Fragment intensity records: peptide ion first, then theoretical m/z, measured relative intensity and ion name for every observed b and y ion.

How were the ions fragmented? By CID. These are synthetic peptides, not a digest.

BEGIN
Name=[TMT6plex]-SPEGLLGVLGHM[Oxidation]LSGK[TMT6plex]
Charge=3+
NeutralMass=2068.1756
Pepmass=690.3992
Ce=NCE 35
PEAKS
317.202 [9] [b1]
376.276 [45] [y1]
433.297 [45] [y2]
459.257 [36] [y6^2+]
487.768 [18] [y7^2+]
520.329 [82] [y3]
543.298 [18] [b3]
544.310 [18] [y8^2+]
600.319 [18] [b4]
622.355 [27] [y10^2+]
633.413 [100] [y4]
645.374 [73] [b11^2+]
678.897 [27] [y11^2+]
713.403 [27] [b5]
718.892 [55] [b12^2+]
763.950 [9] [y13^2+]
775.434 [45] [b13^2+]
780.449 [45] [y5]
818.950 [9] [b14^2+]
826.487 [18] [b6]
847.461 [45] [b15^2+]
876.998 [27] [y15^2+]
883.509 [36] [b7]
917.508 [18] [y6]
974.529 [27] [y7]
982.577 [36] [b8]
1095.661 [45] [b9]
1152.683 [45] [b10]
END

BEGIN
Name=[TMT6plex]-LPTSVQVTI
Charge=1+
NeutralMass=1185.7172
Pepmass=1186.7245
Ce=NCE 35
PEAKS
343.254 [5] [b1]
460.277 [2] [y4]
541.355 [6] [b3]
628.387 [17] [b4]
727.455 [34] [b5]
844.477 [33] [y8]
855.514 [81] [b6]
954.582 [100] [b7]
1055.630 [54] [b8]
END

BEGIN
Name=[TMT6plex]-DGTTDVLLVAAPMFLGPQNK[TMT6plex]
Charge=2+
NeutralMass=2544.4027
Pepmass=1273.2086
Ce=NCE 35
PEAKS
376.276 [2] [y1]
490.319 [6] [y2]
503.266 [1] [b3]
604.314 [2] [b4]
701.889 [3] [y11^2+]
715.430 [20] [y4]
719.341 [48] [b5]
772.451 [47] [y5]
818.409 [22] [b6]
885.536 [22] [y6]
914.042 [2] [y15^2+]
931.493 [53] [b7]
1032.604 [18] [y7]
1044.578 [68] [b8]
1143.646 [100] [b9]
1163.644 [5] [y8]
1214.683 [75] [b10]
1260.697 [84] [y9]
1285.720 [32] [b11]
1331.734 [65] [y10]
1402.771 [87] [y11]
1501.840 [37] [y12]
1513.813 [4] [b13]
1614.924 [18] [y13]
1660.882 [7] [b14]
1728.008 [11] [y14]
1773.966 [10] [b15]
1827.076 [16] [y15]
1830.987 [5] [b16]
1942.103 [2] [y16]
END

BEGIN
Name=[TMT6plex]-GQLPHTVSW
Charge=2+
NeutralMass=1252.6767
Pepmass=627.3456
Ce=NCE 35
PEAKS
205.097 [2] [y1]
292.129 [8] [y2]
381.727 [24] [b5^2+]
391.198 [2] [y3]
415.250 [7] [b2]
432.250 [58] [b6^2+]
481.785 [61] [b7^2+]
484.253 [1] [y8^2+]
492.245 [4] [y4]
525.301 [100] [b8^2+]
528.334 [28] [b3]
726.357 [19] [y6]
762.446 [19] [b5]
839.441 [7] [y7]
863.494 [9] [b6]
962.562 [5] [b7]
END

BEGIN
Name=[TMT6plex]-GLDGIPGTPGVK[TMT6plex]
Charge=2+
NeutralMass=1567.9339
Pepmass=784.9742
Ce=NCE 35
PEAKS
287.192 [3] [b1]
376.276 [18] [y1]
400.276 [6] [b2]
442.774 [2] [y7^2+]
475.344 [3] [y2]
515.303 [65] [b3]
532.366 [2] [y3]
572.324 [32] [b4]
629.418 [49] [y4]
685.408 [73] [b5]
730.466 [5] [y5]
787.488 [1] [y6]
839.482 [3] [b7]
884.540 [100] [y7]
940.530 [15] [b8]
997.624 [2] [y8]
1037.583 [2] [b9]
1054.646 [39] [y9]
1094.604 [1] [b10]
1169.673 [3] [y10]
1193.673 [8] [b11]
END

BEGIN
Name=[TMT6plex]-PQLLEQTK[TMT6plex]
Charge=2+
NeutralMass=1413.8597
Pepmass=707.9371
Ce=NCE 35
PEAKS
327.223 [2] [b1]
376.276 [43] [y1]
455.282 [59] [b2]
477.323 [41] [y2]
544.829 [2] [y7^2+]
568.366 [91] [b3]
605.382 [78] [y3]
681.450 [87] [b4]
734.425 [88] [y4]
810.492 [87] [b5]
847.509 [100] [y5]
938.551 [41] [b6]
960.593 [45] [y6]
1039.599 [29] [b7]
1088.651 [10] [y7]
END

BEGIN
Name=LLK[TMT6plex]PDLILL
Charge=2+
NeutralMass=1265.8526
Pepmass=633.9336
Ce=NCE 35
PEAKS
227.175 [1] [b2]
245.186 [6] [y2]
358.270 [1] [y3]
398.760 [2] [b5^2+]
455.302 [12] [b6^2+]
471.354 [7] [y4]
511.844 [41] [b7^2+]
520.849 [7] [y7^2+]
568.386 [100] [b8^2+]
577.392 [7] [y8^2+]
584.433 [29] [b3]
586.381 [3] [y5]
683.434 [17] [y6]
796.513 [3] [b5]
909.597 [5] [b6]
1022.681 [16] [b7]
1040.692 [1] [y7]
END

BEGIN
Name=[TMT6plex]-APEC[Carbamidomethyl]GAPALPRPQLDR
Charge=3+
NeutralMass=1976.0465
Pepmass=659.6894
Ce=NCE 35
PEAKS
301.207 [15] [b1]
441.251 [2] [y7^2+]
497.793 [1] [y8^2+]
527.303 [7] [b3]
533.312 [13] [y9^2+]
581.838 [6] [y10^2+]
617.357 [3] [y11^2+]
628.341 [9] [y5]
645.867 [5] [y12^2+]
675.364 [5] [b11^2+]
687.333 [1] [b4]
723.890 [1] [b12^2+]
725.883 [18] [y13^2+]
744.355 [6] [b5]
787.919 [5] [b13^2+]
790.404 [3] [y14^2+]
815.392 [19] [b6]
838.930 [85] [y15^2+]
844.461 [2] [b14^2+]
901.975 [100] [b15^2+]
912.445 [8] [b7]
983.482 [5] [b8]
1096.566 [4] [b9]
END

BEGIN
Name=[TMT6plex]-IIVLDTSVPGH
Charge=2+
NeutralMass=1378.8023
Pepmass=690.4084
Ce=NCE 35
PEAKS
213.098 [4] [y2]
310.151 [100] [y3]
343.254 [3] [b1]
409.219 [3] [y4]
456.338 [4] [b2]
462.743 [1] [y9^2+]
555.407 [6] [b3]
597.299 [18] [y6]
668.491 [12] [b4]
712.326 [1] [y7]
783.518 [37] [b5]
884.565 [12] [b6]
924.479 [1] [y9]
971.597 [19] [b7]
1037.563 [3] [y10]
1070.666 [62] [b8]
1224.740 [12] [b10]
END

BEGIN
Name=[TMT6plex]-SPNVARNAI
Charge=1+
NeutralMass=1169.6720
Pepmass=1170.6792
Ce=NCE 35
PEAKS
414.255 [1] [b2]
473.283 [3] [y4]
528.298 [14] [b3]
544.320 [9] [y5]
627.366 [36] [b4]
643.389 [14] [y6]
698.403 [29] [b5]
757.432 [6] [y7]
854.484 [100] [y8]
968.547 [51] [b7]
1039.585 [33] [b8]
END

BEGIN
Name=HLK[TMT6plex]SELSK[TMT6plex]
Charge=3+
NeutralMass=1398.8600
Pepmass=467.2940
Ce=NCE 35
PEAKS
232.158 [1] [y2^2+]
251.150 [22] [b2]
304.708 [19] [b3^2+]
348.224 [10] [b4^2+]
353.221 [4] [y4^2+]
376.276 [18] [y1]
396.737 [4] [y5^2+]
412.745 [76] [b5^2+]
463.308 [19] [y2]
512.803 [10] [b7^2+]
575.366 [100] [y6^2+]
576.392 [51] [y3]
608.408 [1] [b3]
631.908 [23] [y7^2+]
705.434 [6] [y4]
792.466 [10] [y5]
END

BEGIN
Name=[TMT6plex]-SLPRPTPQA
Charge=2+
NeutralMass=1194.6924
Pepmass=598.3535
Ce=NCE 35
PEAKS
218.114 [2] [y2]
315.166 [73] [y3]
317.202 [45] [b1]
342.224 [14] [b4^2+]
390.750 [2] [b5^2+]
416.214 [4] [y4]
430.286 [67] [b2]
441.274 [21] [b6^2+]
489.800 [8] [b7^2+]
513.267 [16] [y5]
527.339 [6] [b3]
553.830 [100] [b8^2+]
669.368 [3] [y6]
683.440 [31] [b4]
766.421 [87] [y7]
780.493 [1] [b5]
879.505 [31] [y8]
881.541 [15] [b6]
END

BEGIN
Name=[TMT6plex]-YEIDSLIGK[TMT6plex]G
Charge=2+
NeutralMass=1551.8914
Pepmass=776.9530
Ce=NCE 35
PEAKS
358.747 [4] [y5^2+]
393.234 [14] [b1]
402.263 [2] [y6^2+]
433.297 [9] [y2]
490.319 [32] [y3]
516.319 [2] [y8^2+]
522.276 [34] [b2]
580.840 [8] [y9^2+]
603.403 [32] [y4]
635.360 [34] [b3]
716.487 [18] [y5]
739.437 [52] [b9^2+]
750.387 [100] [b4]
803.519 [89] [y6]
837.419 [16] [b5]
918.546 [32] [y7]
950.503 [25] [b6]
1031.630 [26] [y8]
1063.587 [25] [b7]
1120.609 [5] [b8]
1160.672 [15] [y9]
END